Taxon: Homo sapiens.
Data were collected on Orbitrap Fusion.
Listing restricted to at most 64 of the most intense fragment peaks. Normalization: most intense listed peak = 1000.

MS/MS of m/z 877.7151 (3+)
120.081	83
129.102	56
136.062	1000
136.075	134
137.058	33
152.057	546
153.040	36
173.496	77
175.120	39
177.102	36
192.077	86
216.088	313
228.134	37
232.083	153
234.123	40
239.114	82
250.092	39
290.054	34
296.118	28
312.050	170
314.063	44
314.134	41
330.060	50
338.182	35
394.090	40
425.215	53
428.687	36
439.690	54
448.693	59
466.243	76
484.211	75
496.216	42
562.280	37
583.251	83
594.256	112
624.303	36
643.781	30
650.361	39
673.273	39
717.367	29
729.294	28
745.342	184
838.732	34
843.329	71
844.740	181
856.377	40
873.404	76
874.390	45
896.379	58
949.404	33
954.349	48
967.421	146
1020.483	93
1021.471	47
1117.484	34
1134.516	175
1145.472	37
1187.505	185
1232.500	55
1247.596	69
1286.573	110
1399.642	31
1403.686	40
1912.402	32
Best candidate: HTEQSPTDAYGVINFQGGS[Phospho]HSYR (confident)
Mods: phosphorylation on S19; Molecular formula: C110H160N33O41P; Calculated monoisotopic mass: 2630.1187 Da; Precursor error: +1.8 ppm; Backbone bonds with an ion: 14 of 22; From protein: Transient receptor potential cation channel subfamily M member 7 (TRPM7, Q96QT4); Position in protein: 83-105; Order not fixed by the main ion series: H1-T2, E3-Q4, P6-D8, Y10-G11, N14-Q16
Peak identities: 175.12 y1, 338.18 y2, 425.22 y3, 562.28 y4, 729.29 y5, 843.33 y7, 1232.50 y10, 673.27 y11^2, 239.11 b2, 496.22 b4, 583.25 b5, 896.38 b8, 448.69 b8^2, 967.42 b9, 484.21 b9^2, 1187.51 b11, 594.26 b11^2, 1286.57 b12, 643.78 b12^2, 1399.64 b13, 745.34 y7-H3PO4, 873.40 y8-H3PO4, 954.35 y8-NH3, 1020.48 y9-H3PO4, 1134.52 y10-H3PO4, 1247.60 y11-H3PO4, 624.30 y11-H3PO4^2, 1403.69 y13-H3PO4, 439.69 b8-H2O^2, 949.40 b9-H2O, 228.13 int IN, 314.13 int PTD, 120.08 imm F, 136.08 imm Y, 1021.47 y9-H3PO4 iso1